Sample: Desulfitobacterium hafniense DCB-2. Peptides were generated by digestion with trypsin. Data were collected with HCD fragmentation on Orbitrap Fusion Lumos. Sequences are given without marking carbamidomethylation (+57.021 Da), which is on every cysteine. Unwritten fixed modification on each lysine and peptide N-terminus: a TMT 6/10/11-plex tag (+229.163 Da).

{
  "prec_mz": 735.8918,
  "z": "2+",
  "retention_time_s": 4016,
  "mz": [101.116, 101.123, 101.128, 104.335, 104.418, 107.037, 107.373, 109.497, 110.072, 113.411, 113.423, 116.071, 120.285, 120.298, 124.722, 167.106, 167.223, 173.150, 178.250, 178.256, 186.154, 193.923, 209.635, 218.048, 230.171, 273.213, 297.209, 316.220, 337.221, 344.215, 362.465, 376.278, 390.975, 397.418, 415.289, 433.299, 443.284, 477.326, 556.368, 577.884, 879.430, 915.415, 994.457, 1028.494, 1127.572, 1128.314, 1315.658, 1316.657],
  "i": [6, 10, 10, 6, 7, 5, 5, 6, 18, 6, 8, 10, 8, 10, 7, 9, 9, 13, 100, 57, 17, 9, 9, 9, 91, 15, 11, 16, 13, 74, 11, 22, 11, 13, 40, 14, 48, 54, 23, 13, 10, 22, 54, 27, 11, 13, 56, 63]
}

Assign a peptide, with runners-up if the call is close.
1. NVIM[Dioxidation]CDTK | fairly confident, 90%

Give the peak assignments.
whole tag: 230.171
a1: 316.220
b1: 344.215
y1: 376.278
a2: 415.289
b2: 443.284
y2: 477.326
b3: 556.368
b5: 879.430
y5: 915.415
b6: 994.457
y6: 1028.494
y7: 1127.572

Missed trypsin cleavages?
The peptide contains none.

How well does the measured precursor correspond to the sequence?
Calculated m/z 735.8885 implies an error of +4.5 ppm.